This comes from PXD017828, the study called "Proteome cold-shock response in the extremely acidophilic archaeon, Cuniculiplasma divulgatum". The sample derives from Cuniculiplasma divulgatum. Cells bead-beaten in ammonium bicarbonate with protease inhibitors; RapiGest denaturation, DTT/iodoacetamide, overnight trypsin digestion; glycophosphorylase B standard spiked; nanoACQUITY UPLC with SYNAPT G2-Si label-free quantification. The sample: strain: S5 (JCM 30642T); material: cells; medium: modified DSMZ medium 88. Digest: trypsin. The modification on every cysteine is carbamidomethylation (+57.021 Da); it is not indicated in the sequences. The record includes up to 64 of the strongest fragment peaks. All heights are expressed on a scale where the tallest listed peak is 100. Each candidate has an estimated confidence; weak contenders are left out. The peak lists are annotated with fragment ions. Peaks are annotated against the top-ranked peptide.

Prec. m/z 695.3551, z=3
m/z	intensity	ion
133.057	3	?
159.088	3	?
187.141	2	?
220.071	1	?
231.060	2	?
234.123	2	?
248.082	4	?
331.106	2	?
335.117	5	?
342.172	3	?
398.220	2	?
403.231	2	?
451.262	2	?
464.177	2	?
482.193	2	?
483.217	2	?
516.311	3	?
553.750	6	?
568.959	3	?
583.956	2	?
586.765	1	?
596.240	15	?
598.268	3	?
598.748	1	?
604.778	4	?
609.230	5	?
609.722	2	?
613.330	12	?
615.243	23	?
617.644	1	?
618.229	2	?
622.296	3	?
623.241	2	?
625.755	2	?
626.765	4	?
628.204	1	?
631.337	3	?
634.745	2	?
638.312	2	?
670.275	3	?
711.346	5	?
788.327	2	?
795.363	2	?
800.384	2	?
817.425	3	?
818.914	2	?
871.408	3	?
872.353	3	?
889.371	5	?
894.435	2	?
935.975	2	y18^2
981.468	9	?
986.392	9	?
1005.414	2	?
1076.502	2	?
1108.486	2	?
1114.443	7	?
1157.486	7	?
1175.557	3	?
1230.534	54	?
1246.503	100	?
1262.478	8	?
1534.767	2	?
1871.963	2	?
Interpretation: VNSITVHPVGNFSTNDIGGR, about even